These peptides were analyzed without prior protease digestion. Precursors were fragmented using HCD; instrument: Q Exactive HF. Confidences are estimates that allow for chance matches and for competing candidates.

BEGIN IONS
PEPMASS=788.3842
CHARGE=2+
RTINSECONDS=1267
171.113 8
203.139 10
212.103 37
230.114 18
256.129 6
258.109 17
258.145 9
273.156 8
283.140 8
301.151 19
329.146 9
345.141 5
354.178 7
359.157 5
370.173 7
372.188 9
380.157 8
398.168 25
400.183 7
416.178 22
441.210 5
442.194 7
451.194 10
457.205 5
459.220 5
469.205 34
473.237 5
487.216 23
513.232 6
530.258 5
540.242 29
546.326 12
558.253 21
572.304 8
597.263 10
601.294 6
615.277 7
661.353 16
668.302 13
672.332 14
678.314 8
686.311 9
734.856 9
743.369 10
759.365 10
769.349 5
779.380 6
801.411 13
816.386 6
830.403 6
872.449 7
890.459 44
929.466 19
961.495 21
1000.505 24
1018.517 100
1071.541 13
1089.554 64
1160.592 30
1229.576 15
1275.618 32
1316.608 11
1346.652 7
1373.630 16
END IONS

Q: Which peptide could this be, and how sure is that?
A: GTAADAAGATQDKASGLA
Confidence: very strong, 99%

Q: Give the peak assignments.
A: internal GL at 171.11, y2 at 203.14, b3-18 at 212.10, b3 at 230.11, internal AAD at 258.11, internal SGL at 258.15, a4 at 273.16, b4-18 at 283.14, b4 at 301.15, internal AADA at 329.15, internal TQD at 345.14, internal TAAD at 359.16, internal QDK at 372.19, b5-18 at 398.17, b5 at 416.18, a6 at 459.22, b6-18 at 469.21, internal TQDK at 473.24, b6 at 487.22, a7 at 530.26, b7-18 at 540.24, y6 at 546.33, b7 at 558.25, b8-18 at 597.26, b8 at 615.28, y7 at 661.35, b9-18 at 668.30, b16-18^2 at 678.31, b9 at 686.31, b17-18^2 at 734.86, b10-18 at 769.35, prec-18^2 at 779.38, y9-18 at 872.45, y9 at 890.46, y10 at 961.50, y11-18 at 1000.51, y11 at 1018.52, y12-18 at 1071.54, y12 at 1089.55, y13 at 1160.59, b14 at 1229.58, y14 at 1275.62, b15 at 1316.61, y15 at 1346.65, b16 at 1373.63